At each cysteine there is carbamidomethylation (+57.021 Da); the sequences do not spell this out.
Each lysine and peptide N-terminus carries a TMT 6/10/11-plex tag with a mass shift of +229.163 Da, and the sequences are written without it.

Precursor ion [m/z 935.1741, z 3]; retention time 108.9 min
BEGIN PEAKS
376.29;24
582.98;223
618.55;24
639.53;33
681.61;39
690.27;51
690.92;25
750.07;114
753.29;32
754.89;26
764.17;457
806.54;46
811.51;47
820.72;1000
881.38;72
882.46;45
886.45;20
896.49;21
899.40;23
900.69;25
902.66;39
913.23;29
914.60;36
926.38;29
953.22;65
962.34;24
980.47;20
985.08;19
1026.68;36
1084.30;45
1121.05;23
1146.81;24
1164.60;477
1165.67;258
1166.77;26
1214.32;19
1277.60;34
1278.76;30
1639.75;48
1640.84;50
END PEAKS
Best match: HTLQLQGLDSGFIPSVQDFDK
Assignment confidence: 99%
PTMs: only the fixed ones
Elemental formula: C121[13C]8H201N29[15N]2O38
Calculated monoisotopic mass: 2802.4958 Da
Precursor error: +1.7 ppm
Explained intensity: 79%
Bond coverage: 8 of 20
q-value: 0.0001
Residues whose order the peaks leave open: H1-G7, L8-G11, P14-S15, D18-D20
Labelled peaks:
| m/z | ion |
|---|---|
| 820.72 | b13^2 |
| 1164.60 | y8 |
| 764.17 | b12^2 |
| 1165.67 | y8+i |
| 582.98 | y8^2 |
| 881.38 | y5 |
| 690.27 | b11^2 |
| 1640.84 | b13+i |
| 1639.75 | b13 |
| 811.51 | b13-H2O^2 |
| 882.46 | y5+i |
| 1277.60 | y9 |
| 753.29 | y4 |
| 1278.76 | y9+i |
| 754.89 | b12-H2O^2 |
| 376.29 | y1 |
| 899.40 | y14^2 |
| 980.47 | y6 |

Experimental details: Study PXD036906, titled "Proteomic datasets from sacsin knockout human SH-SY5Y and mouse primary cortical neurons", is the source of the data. The sample originates from Mus musculus. The proteins had been digested by trypsin. Fragmentation technique: CID. Fragment tolerance: 0.5 m/z.